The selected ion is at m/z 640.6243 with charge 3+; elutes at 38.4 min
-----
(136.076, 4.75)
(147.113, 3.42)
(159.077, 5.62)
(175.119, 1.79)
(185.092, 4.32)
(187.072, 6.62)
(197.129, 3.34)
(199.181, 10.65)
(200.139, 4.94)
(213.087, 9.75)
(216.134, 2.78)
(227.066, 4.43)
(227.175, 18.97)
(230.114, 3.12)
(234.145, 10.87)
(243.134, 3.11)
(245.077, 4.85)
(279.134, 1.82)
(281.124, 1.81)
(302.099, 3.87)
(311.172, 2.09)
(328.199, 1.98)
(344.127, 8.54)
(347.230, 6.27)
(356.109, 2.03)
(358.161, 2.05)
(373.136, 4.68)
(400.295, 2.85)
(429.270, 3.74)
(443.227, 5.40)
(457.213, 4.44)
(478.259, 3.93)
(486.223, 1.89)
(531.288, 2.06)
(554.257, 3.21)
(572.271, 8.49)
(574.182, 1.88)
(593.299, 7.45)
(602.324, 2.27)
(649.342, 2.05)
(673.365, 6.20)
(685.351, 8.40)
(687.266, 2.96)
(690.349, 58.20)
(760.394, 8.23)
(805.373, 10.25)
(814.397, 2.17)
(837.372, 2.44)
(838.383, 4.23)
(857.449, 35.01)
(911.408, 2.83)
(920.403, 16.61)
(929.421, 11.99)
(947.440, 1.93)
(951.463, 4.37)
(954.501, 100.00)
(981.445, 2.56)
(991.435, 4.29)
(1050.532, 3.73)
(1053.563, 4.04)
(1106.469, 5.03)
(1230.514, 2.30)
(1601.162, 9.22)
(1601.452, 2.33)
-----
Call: AKQDELEDADDPDMLSK
ID confidence: 0.99
Mass error: +2.3 ppm
Intensity explained: 41%
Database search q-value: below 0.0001
Protein match: Immunoglobulin-binding protein 1 (A0A5K4F7N6)
Residues: 294-310
Ion assignments: 147.113 is y1, 234.145 is y2, 347.230 is y3, 593.299 is y5, 690.349 is y6, 805.373 is y7, 920.403 is y8, 991.435 is y9, 1106.469 is y10, 200.139 is b2, 328.199 is b3, 443.227 is b4, 572.271 is b5, 685.351 is b6, 814.397 is b7, 929.421 is b8, 1230.514 is b11, 216.134 is y2-H2O, 311.172 is b3-NH3, 554.257 is b5-H2O, 911.408 is b8-H2O, 302.099 is int(DAD), 344.127 is int(PDM), 358.161 is int(DEL), 373.136 is int(QDE), 457.213 is int(PDML), 486.223 is int(QDEL)
Further peaks fit a co-eluting peptide: ILVPPSAASAPTR [z=2] - 175.119 is y1, 227.175 is b2, 531.288 is y5, 602.324 is y6, 673.365 is y7, 760.394 is y8, 857.449 is y9, 954.501 is y10

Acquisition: Species: Schistosoma mansoni. Recorded for this sample: material: esophageal fragment; time: adult, 45 days after mouse infection. The protein sample was treated with trypsin for digestion.